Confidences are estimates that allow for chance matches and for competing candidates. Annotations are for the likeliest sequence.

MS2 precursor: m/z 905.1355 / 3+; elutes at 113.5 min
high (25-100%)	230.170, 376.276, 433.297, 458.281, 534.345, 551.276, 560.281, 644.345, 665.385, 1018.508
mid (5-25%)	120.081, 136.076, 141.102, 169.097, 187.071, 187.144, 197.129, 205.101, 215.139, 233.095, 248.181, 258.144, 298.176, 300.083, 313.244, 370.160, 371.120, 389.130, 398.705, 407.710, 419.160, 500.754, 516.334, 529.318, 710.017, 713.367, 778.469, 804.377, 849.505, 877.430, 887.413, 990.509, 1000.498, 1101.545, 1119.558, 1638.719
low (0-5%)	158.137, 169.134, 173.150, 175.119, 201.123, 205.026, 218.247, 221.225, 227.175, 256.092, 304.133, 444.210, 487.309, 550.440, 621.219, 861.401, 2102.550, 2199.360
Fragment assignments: internal-AD 187.071; internal-TI-CO 187.144; internal-TI-H2O 197.129; internal-TM-CO 205.101; internal-TI 215.139; internal-LL 227.175; cleaved tag 230.170; internal-TM 233.095; internal-TMA 304.133; y1 376.276; internal-ADSD 389.130; internal-TMAD 419.160; y2 433.297; b5-H2O++ 444.210; b1 458.281; b6-H2O++ 500.754; y3-H2O 516.334; b2 529.318; y3 534.345; b7-H2O++ 551.276; b7++ 560.281; b3 644.345; y4 665.385; y5 778.469; b4 804.377; y6 849.505; b5-H2O 887.413; a6 990.509; b6-H2O 1000.498; b6 1018.508; b7-H2O 1101.545; b7 1119.558; b12 1638.719
First choice: [TMT6plex]-K[Succinyl]ADC[Carbamidomethyl]TITMADSDLLALMTGK[TMT6plex] (very likely)
Formula: C109[13C]8H199N25[15N]2O39S3
Theoretical neutral mass: 2712.3790 Da
Matched intensity: 77%
From protein: Sterol carrier protein 2 (Scp2, P32020)
Residues: 492-511
Organism: Mus musculus

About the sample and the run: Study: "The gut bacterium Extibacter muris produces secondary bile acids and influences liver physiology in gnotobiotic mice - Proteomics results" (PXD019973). The sample analysed here came from Mus musculus. Proteolytic enzyme: trypsin. Spectra were acquired on Q Exactive HF.